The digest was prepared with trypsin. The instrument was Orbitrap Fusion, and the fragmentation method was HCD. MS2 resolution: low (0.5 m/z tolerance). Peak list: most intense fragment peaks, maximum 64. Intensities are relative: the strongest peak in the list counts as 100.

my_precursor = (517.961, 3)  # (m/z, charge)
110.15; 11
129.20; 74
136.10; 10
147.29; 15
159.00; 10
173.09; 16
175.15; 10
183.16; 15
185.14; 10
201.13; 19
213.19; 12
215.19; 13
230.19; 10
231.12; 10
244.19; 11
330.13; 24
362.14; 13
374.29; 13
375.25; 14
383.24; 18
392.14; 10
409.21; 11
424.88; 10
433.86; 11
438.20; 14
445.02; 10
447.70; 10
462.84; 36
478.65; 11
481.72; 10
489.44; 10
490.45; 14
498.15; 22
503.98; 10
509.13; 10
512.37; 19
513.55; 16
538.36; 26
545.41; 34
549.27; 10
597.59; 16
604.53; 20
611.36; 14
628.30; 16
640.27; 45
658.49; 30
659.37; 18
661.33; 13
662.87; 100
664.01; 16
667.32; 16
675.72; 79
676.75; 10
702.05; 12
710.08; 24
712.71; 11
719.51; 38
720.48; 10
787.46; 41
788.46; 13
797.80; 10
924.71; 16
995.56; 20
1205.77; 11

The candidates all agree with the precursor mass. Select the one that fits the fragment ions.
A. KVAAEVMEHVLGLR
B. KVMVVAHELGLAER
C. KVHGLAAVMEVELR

Option B: KVMVVAHELGLAER. Matched b and y ions stand at 8 for A, 18 for B and 6 for C.

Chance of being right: 99%
Annotation:
y1	175.15
y3	375.25
y5	545.41
y6	658.49
y7	787.46
y8++	462.84
y9	995.56
y11++	597.59
y12++	662.87
y13++	712.71
b6	628.30
b7++	383.24
b8++	447.70
y9-H2O++	489.44
b7-H2O++	374.29
imm H	110.15
y7 13C	788.46